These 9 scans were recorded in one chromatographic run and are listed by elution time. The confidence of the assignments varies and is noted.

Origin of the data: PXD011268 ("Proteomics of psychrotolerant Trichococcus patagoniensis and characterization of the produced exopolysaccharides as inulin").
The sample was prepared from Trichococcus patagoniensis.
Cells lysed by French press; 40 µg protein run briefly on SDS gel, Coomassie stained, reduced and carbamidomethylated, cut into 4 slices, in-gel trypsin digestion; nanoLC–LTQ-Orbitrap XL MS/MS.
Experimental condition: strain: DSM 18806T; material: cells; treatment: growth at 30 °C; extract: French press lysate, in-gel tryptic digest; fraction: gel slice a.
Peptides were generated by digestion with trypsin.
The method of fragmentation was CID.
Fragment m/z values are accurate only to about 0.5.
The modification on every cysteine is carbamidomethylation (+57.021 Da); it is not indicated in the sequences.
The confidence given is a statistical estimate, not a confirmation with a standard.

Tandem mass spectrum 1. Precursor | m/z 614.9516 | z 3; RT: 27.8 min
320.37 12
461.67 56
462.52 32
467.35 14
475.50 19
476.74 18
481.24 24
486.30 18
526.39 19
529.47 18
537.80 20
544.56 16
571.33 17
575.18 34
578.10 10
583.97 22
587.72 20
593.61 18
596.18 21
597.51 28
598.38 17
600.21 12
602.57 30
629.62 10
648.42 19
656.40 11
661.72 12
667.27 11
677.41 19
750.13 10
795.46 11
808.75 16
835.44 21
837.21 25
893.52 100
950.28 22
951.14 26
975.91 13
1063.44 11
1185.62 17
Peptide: M[+15.9949]NFKDQGITDEMLER
ID confidence: confident, 99%
Mods: oxidation on M1
Theoretical neutral mass: 1841.8288 Da
Error: +2.3 ppm
Source protein: Aldehyde-alcohol dehydrogenase (C8U37_1337, A0A2T5I843)
Organism: Trichococcus patagoniensis
Fragment annotation: y5 = 677.41, y7 = 893.52, y9 = 1063.44, y10^2 = 596.18, b7 = 837.21, b8 = 950.28, b9^2 = 526.39, b10^2 = 583.97, b11^2 = 648.42, b10-18^2 or b10-17^2 = 575.18

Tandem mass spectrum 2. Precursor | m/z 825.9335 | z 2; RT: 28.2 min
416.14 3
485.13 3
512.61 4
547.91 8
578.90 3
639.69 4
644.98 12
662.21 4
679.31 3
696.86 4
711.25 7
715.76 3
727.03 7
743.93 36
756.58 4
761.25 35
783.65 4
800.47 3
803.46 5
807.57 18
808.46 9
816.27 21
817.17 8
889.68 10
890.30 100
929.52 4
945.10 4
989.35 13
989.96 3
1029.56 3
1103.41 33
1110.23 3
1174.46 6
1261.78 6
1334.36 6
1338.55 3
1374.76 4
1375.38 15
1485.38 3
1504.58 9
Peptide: FQNSANVPVDYVAVK
ID confidence: confident, 99%
Mods: none
Theoretical neutral mass: 1649.8413 Da
Error: +6.7 ppm
Source protein: Rqc2 homolog RqcH (rqcH, A0A2T5IL44)
Organism: Trichococcus patagoniensis
Fragment annotation: y4 = 416.14, y8 = 890.30, y9 = 989.35, y10 = 1103.41, y11 = 1174.46, y13 = 1375.38, b5 = 547.91, b6 = 662.21, b7 = 761.25, b12 = 1334.36, b14 = 1504.58, y13-18^2 = 679.31, b6-17 = 644.98

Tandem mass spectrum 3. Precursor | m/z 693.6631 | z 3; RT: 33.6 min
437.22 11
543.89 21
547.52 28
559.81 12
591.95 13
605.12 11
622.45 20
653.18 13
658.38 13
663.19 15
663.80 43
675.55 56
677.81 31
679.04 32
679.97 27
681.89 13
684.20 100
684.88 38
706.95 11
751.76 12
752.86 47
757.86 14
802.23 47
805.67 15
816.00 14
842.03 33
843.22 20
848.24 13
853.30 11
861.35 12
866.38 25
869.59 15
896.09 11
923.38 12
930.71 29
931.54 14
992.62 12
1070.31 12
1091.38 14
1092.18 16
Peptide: CADIVRSEYPEALVQEEA
ID confidence: probable, 90%
Mods: only the fixed ones
Theoretical neutral mass: 2077.9626 Da
Error: +2.3 ppm
Source protein: Isoleucine--tRNA ligase (ileS, A0A2T5IR36)
Organism: Trichococcus patagoniensis
Fragment annotation: b13^2 = 752.86, b15^2 = 866.38, b7 or b14^2 = 802.23

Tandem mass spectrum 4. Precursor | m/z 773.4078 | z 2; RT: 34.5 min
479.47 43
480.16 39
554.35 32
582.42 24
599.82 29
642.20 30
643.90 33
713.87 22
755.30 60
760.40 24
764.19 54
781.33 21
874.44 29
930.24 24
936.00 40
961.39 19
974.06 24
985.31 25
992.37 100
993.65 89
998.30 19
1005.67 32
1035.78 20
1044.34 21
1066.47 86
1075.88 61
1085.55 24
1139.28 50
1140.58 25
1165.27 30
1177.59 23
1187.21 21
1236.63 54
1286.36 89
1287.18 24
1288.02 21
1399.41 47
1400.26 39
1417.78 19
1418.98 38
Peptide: STALYNRADFFIK
ID confidence: probable, 90%
Mods: none
Theoretical neutral mass: 1544.7987 Da
Error: +1.5 ppm
Source protein: Protein translocase subunit SecA (secA, A0A2T5IMH3)
Organism: Trichococcus patagoniensis
Fragment annotation: y4 = 554.35, b9 = 992.37, b10 = 1139.28, b12 = 1399.41, b9-18 = 974.06, y10^2 or b11^2 = 643.90, y10 or b11 = 1286.36, precursor-18^2 = 764.19, b12 isotope = 1400.26

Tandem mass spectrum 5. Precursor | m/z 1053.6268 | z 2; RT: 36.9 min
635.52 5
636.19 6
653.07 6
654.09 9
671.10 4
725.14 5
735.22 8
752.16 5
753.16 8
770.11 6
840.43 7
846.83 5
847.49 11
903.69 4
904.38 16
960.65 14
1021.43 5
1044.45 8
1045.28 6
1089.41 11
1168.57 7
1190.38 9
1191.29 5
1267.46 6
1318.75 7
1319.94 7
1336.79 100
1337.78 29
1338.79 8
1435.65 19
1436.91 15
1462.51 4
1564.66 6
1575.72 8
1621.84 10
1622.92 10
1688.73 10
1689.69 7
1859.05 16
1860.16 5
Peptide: SVINAGEVPATARPVLLGITK
ID confidence: confident, 99%
Mods: none
Theoretical neutral mass: 2105.2208 Da
Error: +8.6 ppm
Source protein: DNA-directed RNA polymerase subunit beta' (rpoC, A0A2T5IJC0)
Organism: Trichococcus patagoniensis
Fragment annotation: y8 = 840.43, y11 = 1168.57, y13 = 1336.79, y14 = 1435.65, y15 = 1564.66, y16 = 1621.84, y17^2 = 847.49, y18^2 = 904.38, y19^2 = 960.65, b7 = 671.10, b8 = 770.11, b15 = 1462.51, b16 = 1575.72, b17 = 1688.73, b19 = 1859.05, y13-18 = 1318.75, b7-18 = 653.07, b7-17 = 654.09, b8-18 = 752.16, b8-17 = 753.16, b11-18 = 1021.43, precursor-18^2 = 1044.45, y13 isotope = 1337.78, y16 isotope = 1622.92, b17 isotope = 1689.69, b19 isotope = 1860.16

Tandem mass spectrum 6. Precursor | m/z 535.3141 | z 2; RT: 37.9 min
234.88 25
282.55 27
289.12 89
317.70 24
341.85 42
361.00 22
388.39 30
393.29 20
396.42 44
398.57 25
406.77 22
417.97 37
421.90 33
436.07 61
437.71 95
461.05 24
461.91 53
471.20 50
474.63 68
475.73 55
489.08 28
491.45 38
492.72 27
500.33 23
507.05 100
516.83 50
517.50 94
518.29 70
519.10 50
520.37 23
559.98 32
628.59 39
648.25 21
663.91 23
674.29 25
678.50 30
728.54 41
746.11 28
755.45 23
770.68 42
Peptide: NGGILPMVIR
ID confidence: possible, 60%
Next best: other, possible, 40%
Fragment annotation: y6 = 728.54, y4-18 = 500.33

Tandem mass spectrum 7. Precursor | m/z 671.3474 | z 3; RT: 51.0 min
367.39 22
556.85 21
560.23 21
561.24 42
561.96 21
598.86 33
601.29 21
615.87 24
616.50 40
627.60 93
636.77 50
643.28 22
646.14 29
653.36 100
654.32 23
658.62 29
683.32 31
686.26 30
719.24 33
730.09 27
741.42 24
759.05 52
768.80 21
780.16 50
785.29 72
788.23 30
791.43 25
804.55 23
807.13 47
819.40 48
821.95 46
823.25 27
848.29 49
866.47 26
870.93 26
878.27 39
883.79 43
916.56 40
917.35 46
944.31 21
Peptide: GLQFEALPQFTPELFM[+15.9949]K
ID confidence: probable, 90%
Mods: oxidation on M16
Theoretical neutral mass: 2011.0125 Da
Error: +3.9 ppm
Source protein: Peptide chain release factor 3 (prfC, A0A2T5IQZ9)
Organism: Trichococcus patagoniensis
Fragment annotation: y5 = 683.32, y6 = 780.16, y10^2 = 627.60, y12^2 = 719.24, b6 = 646.14, b7 = 759.05, b11^2 = 616.50, b13^2 = 730.09

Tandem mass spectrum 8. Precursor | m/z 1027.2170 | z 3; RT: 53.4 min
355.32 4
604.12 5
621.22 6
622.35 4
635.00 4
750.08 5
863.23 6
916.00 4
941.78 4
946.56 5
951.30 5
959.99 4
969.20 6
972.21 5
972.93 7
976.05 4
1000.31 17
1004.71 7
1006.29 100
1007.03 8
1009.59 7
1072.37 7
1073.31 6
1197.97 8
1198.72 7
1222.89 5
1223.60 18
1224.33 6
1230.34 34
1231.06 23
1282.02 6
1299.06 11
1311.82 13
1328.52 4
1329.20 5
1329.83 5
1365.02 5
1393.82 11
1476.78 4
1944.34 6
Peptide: LNANAHPIQLPIGSEDTFKGIIDLVEM[+15.9949]K
ID confidence: probable, 90%
Mods: oxidation on M27
Theoretical neutral mass: 3078.6060 Da
Error: +7.5 ppm
Source protein: Elongation factor G (fusA, A0A2T5IP98)
Organism: Trichococcus patagoniensis
Fragment annotation: y5 = 635.00, y6 = 750.08, y7 = 863.23, y18^2 = 1004.71, y22^2 = 1230.34, y23^2 = 1299.06, b6 = 621.22, b10 = 1072.37, b18^2 = 959.99, b23^2 = 1223.60, b25^2 = 1329.20, b26^2 = 1393.82, b6-17 = 604.12

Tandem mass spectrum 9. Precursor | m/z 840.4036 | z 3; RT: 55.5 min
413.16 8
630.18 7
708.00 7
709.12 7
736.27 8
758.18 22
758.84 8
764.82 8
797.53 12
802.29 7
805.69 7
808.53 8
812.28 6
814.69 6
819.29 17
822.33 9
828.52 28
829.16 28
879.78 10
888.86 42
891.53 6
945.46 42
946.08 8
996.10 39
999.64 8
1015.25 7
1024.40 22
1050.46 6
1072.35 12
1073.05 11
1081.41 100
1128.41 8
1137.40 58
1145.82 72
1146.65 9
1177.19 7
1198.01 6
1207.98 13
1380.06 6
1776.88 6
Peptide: DLENGTLTEETAQEIVDHFVMK
ID confidence: probable, 90%
Mods: none
Theoretical neutral mass: 2518.1897 Da
Error: -0.3 ppm
Source protein: Formate acetyltransferase (C8U37_10827, A0A2T5IKY9)
Organism: Trichococcus patagoniensis
Fragment annotation: y15 = 1776.88, y15^2 = 888.86, y16^2 = 945.46, y17^2 = 996.10, y18^2 = 1024.40, y19^2 = 1081.41, y20^2 = 1145.82, y21^3 = 802.29, b6 = 630.18, b19^2 = 1072.35, y15-18^2 = 879.78, y13-18^2 or y20^3 = 764.82, y20-18^2 or y20-17^2 = 1137.40